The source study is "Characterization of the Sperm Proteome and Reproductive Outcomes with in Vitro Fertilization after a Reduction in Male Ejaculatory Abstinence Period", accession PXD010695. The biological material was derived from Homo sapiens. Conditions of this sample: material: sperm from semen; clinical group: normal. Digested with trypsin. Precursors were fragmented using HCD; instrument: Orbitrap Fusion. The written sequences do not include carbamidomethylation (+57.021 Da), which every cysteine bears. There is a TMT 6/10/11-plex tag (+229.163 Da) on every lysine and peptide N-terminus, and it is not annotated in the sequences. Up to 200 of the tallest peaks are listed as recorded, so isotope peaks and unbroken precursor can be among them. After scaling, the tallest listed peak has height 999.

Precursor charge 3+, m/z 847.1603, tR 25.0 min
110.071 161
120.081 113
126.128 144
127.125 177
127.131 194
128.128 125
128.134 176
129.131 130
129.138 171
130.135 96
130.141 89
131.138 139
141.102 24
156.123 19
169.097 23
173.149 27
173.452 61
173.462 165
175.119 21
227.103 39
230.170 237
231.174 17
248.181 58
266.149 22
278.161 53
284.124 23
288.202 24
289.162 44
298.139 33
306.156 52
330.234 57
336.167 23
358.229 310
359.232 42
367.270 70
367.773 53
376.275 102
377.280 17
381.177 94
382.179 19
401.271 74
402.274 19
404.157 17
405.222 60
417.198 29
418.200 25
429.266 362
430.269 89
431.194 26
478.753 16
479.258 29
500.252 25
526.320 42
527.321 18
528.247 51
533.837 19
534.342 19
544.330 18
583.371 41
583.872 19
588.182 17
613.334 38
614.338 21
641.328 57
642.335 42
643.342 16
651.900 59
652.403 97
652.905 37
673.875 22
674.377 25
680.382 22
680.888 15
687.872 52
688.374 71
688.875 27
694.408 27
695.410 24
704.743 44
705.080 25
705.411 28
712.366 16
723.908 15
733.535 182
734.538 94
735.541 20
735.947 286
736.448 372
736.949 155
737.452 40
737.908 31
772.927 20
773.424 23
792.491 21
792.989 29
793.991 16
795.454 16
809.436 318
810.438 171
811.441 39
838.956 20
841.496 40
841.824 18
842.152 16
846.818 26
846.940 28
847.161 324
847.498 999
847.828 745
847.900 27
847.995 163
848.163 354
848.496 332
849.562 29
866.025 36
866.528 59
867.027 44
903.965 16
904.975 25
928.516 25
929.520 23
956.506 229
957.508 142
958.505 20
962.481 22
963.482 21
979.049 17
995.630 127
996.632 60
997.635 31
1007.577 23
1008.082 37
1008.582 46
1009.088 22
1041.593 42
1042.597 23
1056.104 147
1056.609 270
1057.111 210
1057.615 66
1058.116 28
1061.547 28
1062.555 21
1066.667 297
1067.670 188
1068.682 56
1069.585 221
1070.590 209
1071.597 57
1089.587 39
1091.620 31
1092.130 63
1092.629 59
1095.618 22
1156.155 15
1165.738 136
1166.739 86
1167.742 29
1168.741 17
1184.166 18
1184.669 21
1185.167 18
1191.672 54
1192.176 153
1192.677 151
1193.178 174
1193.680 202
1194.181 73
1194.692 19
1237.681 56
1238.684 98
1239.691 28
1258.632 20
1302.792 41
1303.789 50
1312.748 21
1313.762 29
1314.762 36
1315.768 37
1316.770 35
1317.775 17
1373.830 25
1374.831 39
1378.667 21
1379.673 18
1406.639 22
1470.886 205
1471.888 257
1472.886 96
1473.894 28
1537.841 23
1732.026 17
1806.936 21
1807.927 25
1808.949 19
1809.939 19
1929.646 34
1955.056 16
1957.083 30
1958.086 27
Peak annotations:
H immonium: 110.071
F immonium: 120.081
reporter ion: 126.128
reporter ion: 127.125
reporter ion: 127.131
reporter ion: 128.128
reporter ion: 128.134
reporter ion: 129.131
reporter ion: 129.138
reporter ion: 130.135
reporter ion: 130.141
reporter ion: 131.138
int. AP-CO: 141.102
int. AP: 169.097
cleaved tag: 230.170
cleaved tag isotope: 231.174
int. APP: 266.149
int. PAD: 284.124
int. PAH: 306.156
a1+: 330.234
b1+: 358.229
b1+ isotope: 359.232
y2++: 367.270
y2++ isotope: 367.773
y1+: 376.275
y1+ isotope: 377.280
int. PPAD: 381.177
int. PPAD isotope: 382.179
a2+: 401.271
a2+ isotope: 402.274
int. PAHV: 405.222
b2+: 429.266
b2+ isotope: 430.269
int. PADF: 431.194
b3+: 526.320
b3+ isotope: 527.321
int. PPADF: 528.247
y5++: 533.837
y5++ isotope: 534.342
y6++: 583.371
y6++ isotope: 583.872
int. PPADFI: 641.328
int. PPADFI isotope: 642.335
int. PPADFI 2nd isotope: 643.342
y7++: 651.900
b11++: 687.872
b11++ isotope: 688.374
b11++ 2nd isotope: 688.875
b5+: 694.408
b5+ isotope: 695.410
y2+: 733.535
y2+ isotope: 734.538
y2+ 2nd isotope: 735.541
y9++: 735.947
y9++ isotope: 736.448
y9++ 2nd isotope: 736.949
y9++ 3rd isotope: 737.452
b13++: 772.927
b13++ isotope: 773.424
y10++: 792.491
y10++ isotope: 792.989
b6+: 809.436
b6+ isotope: 810.438
b6+ 2nd isotope: 811.441
precursor+++: 847.161
y11++: 866.025
y11++ isotope: 866.528
y11++ 2nd isotope: 867.027
b15++: 903.965
b7+: 956.506
b7+ isotope: 957.508
b7+ 2nd isotope: 958.505
y4+: 995.630
y4+ isotope: 996.632
y4+ 2nd isotope: 997.635
y14++: 1007.577
y14++ isotope: 1008.082
y14++ 2nd isotope: 1008.582
y14++ 3rd isotope: 1009.088
a8+: 1041.593
a8+ isotope: 1042.597
y15++: 1056.104
y15++ isotope: 1056.609
y15++ 2nd isotope: 1057.111
y15++ 3rd isotope: 1057.615
y5+: 1066.667
y5+ isotope: 1067.670
y5+ 2nd isotope: 1068.682
b8+: 1069.585
b8+ isotope: 1070.590
b8+ 2nd isotope: 1071.597
y16++: 1091.620
y16++ isotope: 1092.130
y16++ 2nd isotope: 1092.629
y6+: 1165.738
y6+ isotope: 1166.739
y6+ 2nd isotope: 1167.742
y6+ 3rd isotope: 1168.741
b10+: 1237.681
y7+: 1302.792
y7+ isotope: 1303.789
y8+: 1373.830
y8+ isotope: 1374.831
y9+: 1470.886
y9+ isotope: 1471.888
y9+ 2nd isotope: 1472.886
y9+ 3rd isotope: 1473.894
b15+: 1806.936
b15+ isotope: 1807.927
Peptide: QAPPADFIPAHVAFDKK - 0.99
Modifications: only the fixed ones
Precursor error: +0.9 ppm
Intensity explained: 64%
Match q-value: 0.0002
From protein: EF-hand domain-containing protein 1 (EFHC1, Q5JVL4)
Location: 79-95
Protein's organism: Homo sapiens
Residues the ladder does not order: P4-A5, F14-D15